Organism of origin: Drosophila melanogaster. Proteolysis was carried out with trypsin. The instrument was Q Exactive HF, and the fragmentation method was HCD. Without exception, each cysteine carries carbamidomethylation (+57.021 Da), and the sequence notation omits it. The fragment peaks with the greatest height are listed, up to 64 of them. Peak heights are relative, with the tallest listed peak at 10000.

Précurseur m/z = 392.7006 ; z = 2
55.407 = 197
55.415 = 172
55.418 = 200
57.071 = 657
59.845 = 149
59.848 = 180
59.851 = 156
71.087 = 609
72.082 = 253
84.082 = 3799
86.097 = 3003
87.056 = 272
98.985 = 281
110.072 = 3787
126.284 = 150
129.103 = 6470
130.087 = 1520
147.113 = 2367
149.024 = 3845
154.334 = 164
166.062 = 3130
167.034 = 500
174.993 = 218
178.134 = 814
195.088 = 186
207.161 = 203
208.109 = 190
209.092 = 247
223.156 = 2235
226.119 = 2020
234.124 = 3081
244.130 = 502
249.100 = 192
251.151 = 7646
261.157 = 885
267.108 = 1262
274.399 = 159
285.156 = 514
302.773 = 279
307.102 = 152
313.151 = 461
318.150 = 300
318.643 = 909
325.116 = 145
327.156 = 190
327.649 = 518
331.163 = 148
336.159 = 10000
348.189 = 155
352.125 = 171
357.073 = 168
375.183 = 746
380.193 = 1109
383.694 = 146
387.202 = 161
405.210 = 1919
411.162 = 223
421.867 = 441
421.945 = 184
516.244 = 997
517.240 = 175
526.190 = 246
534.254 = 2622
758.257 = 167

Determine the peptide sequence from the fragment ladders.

The precursor, m/z 392.7006 with charge state 2+, has neutral mass 783.387 Da.

Starting from water plus a proton (19.018), the y series reads from the C-terminus:
y1 147.113: +128.095 = K
y2 261.157: +114.044 = N
y3 348.189: +87.032 = S
y4 405.210: +57.021 = G
y5 534.254: +129.044 = E
Final y -> MH+: 250.14 = tentatively H + L/I, order unknown

Stepping through the b ions from the N-terminus, beginning from a proton (1.007):
b2 251.151: +250.144 = tentatively H + L/I, order unknown
b3 380.193: +129.042 = E

Result: [gap 250.144]EGSNK, incomplete where a mass is shown.

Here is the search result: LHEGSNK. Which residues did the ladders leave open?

The gap of 250.144 is LH, calculated 250.143.
Peptide mass: 783.388 Da (calculated).

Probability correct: 0.99
Peaks accounted for: 147.11 [y1]; 261.16 [y2]; 348.19 [y3]; 405.21 [y4]; 534.25 [y5]; 336.16 [y6²⁺]; 251.15 [b2]; 380.19 [b3]; 129.10 [y1-H2O]; 130.09 [y1-NH3]; 244.13 [y2-NH3]; 331.16 [y3-NH3]; 387.20 [y4-H2O]; 516.24 [y5-H2O]; 327.16 [y6-H2O²⁺]; 327.65 [y6-NH3²⁺]; 223.16 [a2]; 383.69 [prec-H2O²⁺]; 249.10 [HE-H2O internal]; 267.11 [HE internal]; 411.16 [HEGS internal]; 84.08 [Imm-K-NH3]; 86.10 [Imm-L/I]; 87.06 [Imm-N]; 110.07 [Imm-H]